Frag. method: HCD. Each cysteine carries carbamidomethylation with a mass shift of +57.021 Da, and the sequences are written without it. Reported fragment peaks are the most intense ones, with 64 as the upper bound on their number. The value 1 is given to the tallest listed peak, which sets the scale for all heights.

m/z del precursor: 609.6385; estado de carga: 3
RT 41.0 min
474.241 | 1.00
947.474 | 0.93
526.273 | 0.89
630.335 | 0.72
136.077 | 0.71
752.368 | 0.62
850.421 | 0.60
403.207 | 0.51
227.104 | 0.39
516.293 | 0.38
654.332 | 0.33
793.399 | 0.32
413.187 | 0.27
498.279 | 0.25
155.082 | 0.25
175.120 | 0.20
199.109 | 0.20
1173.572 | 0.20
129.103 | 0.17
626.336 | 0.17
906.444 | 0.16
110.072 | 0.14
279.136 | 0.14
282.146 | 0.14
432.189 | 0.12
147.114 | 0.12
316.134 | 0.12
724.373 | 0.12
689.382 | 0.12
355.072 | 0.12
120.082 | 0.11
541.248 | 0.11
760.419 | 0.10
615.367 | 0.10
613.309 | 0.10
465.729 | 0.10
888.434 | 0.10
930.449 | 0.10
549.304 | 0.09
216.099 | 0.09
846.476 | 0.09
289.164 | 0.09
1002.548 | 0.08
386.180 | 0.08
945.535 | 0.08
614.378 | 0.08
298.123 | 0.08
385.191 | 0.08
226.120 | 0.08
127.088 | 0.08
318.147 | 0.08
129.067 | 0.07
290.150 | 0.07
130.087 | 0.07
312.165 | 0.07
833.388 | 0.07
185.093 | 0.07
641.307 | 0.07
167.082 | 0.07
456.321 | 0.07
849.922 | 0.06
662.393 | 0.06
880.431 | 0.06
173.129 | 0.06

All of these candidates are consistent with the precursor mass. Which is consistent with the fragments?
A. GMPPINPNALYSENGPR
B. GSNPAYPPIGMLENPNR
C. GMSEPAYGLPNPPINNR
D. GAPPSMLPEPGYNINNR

GAPPSMLPEPGYNINNR (D). A count of matched b and y ions gives 1 for A, 4 for B, 4 for C and 16 for D.

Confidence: confident, 99%
Explained peaks: 474.24 (y8^2), 947.47 (y8), 526.27 (int. PPSML), 630.34 (y5), 136.08 (imm(Y)), 850.42 (y7), 403.21 (y3), 227.10 (int. PE), 516.29 (y4), 654.33 (b7), 793.40 (y6), 413.19 (int. PPSM), 498.28 (y4-H2O), 155.08 (int. PG), 175.12 (y1), 199.11 (int. PE-CO), 1173.57 (y10), 626.34 (a7), 282.15 (int. PPS), 432.19 (int. PGYN), 316.13 (int. PSM), 541.25 (b6), 613.31 (y5-NH3), 465.73 (y8-NH3^2), 930.45 (y8-NH3), 289.16 (y2), 386.18 (y3-NH3), 298.12 (int. PSM-H2O), 226.12 (b3), 127.09 (int. PG-CO), 318.15 (int. PGY), 129.07 (b2), 833.39 (y7-NH3), 185.09 (int. PS), 167.08 (int. PS-H2O), 849.92 (y15^2), 880.43 (b9)